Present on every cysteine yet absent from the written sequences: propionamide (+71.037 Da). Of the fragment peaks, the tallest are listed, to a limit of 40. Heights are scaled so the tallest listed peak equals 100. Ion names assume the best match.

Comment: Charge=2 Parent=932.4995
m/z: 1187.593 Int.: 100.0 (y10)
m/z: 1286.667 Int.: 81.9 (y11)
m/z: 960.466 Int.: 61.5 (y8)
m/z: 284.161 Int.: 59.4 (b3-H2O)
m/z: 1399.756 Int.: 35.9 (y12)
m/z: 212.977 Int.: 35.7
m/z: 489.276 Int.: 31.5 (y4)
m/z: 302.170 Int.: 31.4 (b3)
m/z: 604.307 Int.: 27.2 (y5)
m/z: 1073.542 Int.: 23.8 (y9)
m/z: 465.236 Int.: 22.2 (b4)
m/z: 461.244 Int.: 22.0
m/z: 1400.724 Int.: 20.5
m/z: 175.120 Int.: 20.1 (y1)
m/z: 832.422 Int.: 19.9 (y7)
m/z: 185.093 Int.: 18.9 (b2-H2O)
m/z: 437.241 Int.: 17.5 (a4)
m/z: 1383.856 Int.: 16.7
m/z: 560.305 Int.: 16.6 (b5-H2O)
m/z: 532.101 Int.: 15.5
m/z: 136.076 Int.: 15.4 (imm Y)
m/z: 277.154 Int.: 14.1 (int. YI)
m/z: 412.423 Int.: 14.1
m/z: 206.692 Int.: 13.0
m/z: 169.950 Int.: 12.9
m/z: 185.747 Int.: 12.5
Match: TTVYIVNIQDIDSQVR
P(correct): 0.90
Modifications: none
Monoisotopic mass: 1862.9738 Da
Backbone bonds with an ion: 10 of 15
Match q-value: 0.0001
Organism: Bos taurus
Measured neutral mass: 1862.984 Da
Order not fixed by the main ion series: T1-V3, D10-I11, S13-V15

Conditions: Sampled organism(s): Bos taurus. The protease here was trypsin. For these measurements the instrument was Q Exactive HF.